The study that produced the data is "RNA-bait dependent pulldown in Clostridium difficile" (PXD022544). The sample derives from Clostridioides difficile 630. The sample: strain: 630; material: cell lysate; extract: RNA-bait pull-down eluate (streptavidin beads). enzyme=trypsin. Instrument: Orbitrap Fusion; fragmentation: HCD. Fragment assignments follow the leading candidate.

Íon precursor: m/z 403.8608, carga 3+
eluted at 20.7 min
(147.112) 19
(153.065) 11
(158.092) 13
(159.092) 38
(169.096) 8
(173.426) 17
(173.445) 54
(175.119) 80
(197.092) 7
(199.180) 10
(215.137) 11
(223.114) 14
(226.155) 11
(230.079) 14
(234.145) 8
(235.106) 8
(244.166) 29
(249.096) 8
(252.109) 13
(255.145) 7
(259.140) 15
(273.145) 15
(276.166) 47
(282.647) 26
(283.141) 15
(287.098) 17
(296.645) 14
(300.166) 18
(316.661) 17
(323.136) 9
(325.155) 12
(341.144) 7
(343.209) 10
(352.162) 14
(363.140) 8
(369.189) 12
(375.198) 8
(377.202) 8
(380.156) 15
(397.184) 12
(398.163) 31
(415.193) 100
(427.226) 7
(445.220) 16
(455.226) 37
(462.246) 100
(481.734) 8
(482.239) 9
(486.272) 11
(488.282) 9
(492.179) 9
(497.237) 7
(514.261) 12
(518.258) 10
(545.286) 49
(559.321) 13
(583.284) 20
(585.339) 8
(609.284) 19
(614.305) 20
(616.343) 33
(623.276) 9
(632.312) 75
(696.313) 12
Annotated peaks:
m/z 175.119: y1
m/z 276.166: y2
m/z 462.246: y3
m/z 609.284: y4
m/z 696.313: y5
m/z 300.166: b3
m/z 415.193: b4
m/z 514.261: b5
m/z 158.092: y1-NH3
m/z 259.140: y2-NH3
m/z 445.220: y3-NH3
m/z 223.114: y3-NH3++
m/z 545.286: y4-CH4SO
m/z 632.312: y5-CH4SO
m/z 169.096: b2-NH3
m/z 283.141: b3-NH3
m/z 397.184: b4-H2O
m/z 398.163: b4-NH3
m/z 497.237: b5-NH3
m/z 583.284: b6-H2O
m/z 230.079: internal-ND
m/z 287.098: internal-GND
m/z 159.092: imm W
Candidate: KGNDVSM(ox)WTR
How sure: 99%
Modifications: oxidation on M7
Chemical formula: C50H80N16O17S
Monoisotopic mass: 1208.5608 Da
Precursor mass error: -0.2 ppm
Backbone bonds with an ion: 7 of 9
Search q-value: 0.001
Source protein: Glycerol-3-phosphate dehydrogenase [NAD(P)+] (gpsA, Q182W5)
Residues: 27-36
Species: Clostridioides difficile
Measured neutral mass: 1208.561 Da
Order not shown by the fragments: K1-N3